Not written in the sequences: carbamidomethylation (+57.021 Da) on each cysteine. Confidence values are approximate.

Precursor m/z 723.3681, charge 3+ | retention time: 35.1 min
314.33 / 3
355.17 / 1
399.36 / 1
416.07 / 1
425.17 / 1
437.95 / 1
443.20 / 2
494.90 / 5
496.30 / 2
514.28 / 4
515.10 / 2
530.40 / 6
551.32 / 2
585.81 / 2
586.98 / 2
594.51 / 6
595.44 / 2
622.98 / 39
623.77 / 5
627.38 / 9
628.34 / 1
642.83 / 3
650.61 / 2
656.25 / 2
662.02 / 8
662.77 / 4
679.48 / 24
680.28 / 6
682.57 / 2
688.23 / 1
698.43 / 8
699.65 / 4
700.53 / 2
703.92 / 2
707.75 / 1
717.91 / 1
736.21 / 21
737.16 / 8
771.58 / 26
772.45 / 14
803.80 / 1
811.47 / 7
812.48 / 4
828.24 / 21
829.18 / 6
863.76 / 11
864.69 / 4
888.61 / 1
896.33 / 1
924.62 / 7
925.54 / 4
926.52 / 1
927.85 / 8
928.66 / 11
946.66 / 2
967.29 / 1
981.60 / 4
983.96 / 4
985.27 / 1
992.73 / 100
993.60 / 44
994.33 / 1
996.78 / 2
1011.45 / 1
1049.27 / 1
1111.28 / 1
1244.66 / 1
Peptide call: AIEEAIALIGQADEHLM(+15.99)EAK
Chance of being right: 99%
Lower-ranked matches: none close
Theoretical neutral mass: 2167.0831 Da; Error: -0.3 ppm; Intensity explained: 64%; Backbone bonds with an ion: 11 of 19; Neutral mass: 2167.082 Da; Order taken from the database: A1-I2, D13-K20
Fragment ions: 314.33 = b(3), 494.90 = y(8)^2, 514.28 = b(5), 530.40 = y(9)^2, 594.51 = y(10)^2, 622.98 = y(11)^2, 627.38 = b(6), 628.34 = b(6) iso1, 679.48 = y(12)^2, 698.43 = b(7), 703.92 = b(14)-H2O^2, 736.21 = y(13)^2, 771.58 = y(14)^2, 811.47 = b(8), 812.48 = b(8) iso1, 828.24 = y(15)^2, 863.76 = y(16)^2, 924.62 = b(9), 925.54 = b(9) iso1, 981.60 = b(10), 992.73 = y(18)^2

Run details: Sample organism: Eubacterium limosum. Experimental condition: strain: ATCC 8486; material: cells; medium: defined medium with 50 mM proline betaine; treatment: growth substrate proline betaine. Proteolysis was carried out with trypsin. Acquired on Orbitrap Fusion. Fragment tolerance: 0.5 m/z.